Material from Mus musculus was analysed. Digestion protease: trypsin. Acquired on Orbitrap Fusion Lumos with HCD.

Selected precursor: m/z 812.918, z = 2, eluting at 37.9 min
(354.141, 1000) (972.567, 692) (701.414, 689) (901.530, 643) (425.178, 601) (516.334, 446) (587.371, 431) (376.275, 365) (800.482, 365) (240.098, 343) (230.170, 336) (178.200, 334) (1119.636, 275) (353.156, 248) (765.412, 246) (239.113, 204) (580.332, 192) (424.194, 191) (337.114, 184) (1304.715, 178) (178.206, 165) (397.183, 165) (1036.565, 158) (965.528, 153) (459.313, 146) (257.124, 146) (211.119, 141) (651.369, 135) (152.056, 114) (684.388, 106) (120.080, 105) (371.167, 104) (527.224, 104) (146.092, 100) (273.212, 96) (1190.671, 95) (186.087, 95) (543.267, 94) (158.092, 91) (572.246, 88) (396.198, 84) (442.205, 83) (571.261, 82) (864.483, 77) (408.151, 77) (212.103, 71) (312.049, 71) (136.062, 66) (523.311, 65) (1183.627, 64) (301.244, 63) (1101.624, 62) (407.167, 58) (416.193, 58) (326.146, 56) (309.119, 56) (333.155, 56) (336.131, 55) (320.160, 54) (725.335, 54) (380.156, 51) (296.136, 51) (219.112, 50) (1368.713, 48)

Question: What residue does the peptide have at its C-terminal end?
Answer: K = lysine.

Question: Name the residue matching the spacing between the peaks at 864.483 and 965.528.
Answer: The distance between the peaks is 101.045, which fits the residue mass of threonine (T), 101.048.

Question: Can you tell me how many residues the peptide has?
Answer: 13 amino acid residues.

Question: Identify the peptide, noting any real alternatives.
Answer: QQNAFATVNAGM[Oxidation]K[TMT6plex]
Confidence: 99%

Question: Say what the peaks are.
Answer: {"immonium F": 120.080, "intact tag": 230.170, "b2-H2O": 239.113, "b2-NH3": 240.098, "b2": 257.124, "internal FAT": 320.160, "internal NAF": 333.155, "b3-H2O": 353.156, "b3-NH3": 354.141, "b3": 371.167, "y1": 376.275, "b4-H2O": 424.194, "b4-NH3": 425.178, "b4": 442.205, "y2-CH4SO": 459.313, "y3-CH4SO": 516.334, "y2": 523.311, "b5-H2O": 571.261, "b5-NH3": 572.246, "y3": 580.332, "y4-CH4SO": 587.371, "y4": 651.369, "y5-CH4SO": 701.414, "y5": 765.412, "y6-CH4SO": 800.482, "y6": 864.483, "y7-CH4SO": 901.530, "y7": 965.528, "y8-CH4SO": 972.567, "y8": 1036.565, "y9-CH4SO": 1119.636, "y9": 1183.627, "y10-CH4SO": 1190.671, "y11-CH4SO": 1304.715, "y11": 1368.713}

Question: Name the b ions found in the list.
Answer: b2, b3 and b4.

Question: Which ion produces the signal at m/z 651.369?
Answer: For m/z 651.369, the assignment is y4: the last 4 residues (AGMK), charge 1+.